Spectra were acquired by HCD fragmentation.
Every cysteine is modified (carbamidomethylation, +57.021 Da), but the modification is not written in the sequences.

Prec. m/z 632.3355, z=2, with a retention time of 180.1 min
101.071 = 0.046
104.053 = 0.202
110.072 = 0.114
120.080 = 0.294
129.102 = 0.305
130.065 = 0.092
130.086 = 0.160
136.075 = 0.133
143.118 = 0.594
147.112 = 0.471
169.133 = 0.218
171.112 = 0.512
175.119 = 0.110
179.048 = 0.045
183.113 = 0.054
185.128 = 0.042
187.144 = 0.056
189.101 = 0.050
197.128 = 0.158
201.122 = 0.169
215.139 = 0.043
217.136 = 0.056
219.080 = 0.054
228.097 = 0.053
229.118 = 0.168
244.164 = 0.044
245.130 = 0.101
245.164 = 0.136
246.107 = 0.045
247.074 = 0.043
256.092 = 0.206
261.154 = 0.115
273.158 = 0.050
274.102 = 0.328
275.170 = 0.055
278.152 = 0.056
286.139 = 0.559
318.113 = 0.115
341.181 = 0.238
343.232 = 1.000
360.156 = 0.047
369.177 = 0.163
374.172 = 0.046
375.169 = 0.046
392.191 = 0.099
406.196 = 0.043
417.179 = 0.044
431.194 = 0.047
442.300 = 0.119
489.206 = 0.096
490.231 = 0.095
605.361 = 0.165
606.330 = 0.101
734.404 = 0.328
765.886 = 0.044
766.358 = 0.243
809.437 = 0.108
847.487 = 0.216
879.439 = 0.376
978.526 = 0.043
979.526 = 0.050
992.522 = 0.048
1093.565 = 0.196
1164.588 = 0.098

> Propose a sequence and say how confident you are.
VADMLEYVPVK - very high, 99%

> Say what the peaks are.
104.053 (Imm-M); 129.102 (y1-H2O); 130.086 (y1-NH3); 136.075 (Imm-Y); 143.118 (a2); 147.112 (y1); 169.133 (VP-CO internal); 171.112 (b2); 197.128 (VP internal); 217.136 (ML-CO internal); 219.080 (DM-CO internal); 245.130 (ML internal); 247.074 (DM internal); 286.139 (b3); 318.113 (ADM internal); 343.232 (y3); 360.156 (DML internal); 374.172 (MLE internal); 406.196 (LEY internal); 417.179 (b4); 431.194 (ADML internal); 442.300 (y4); 605.361 (y5); 734.404 (y6); 847.487 (y7); 978.526 (y8); 979.526 (y8 13C); 1093.565 (y9); 1164.588 (y10)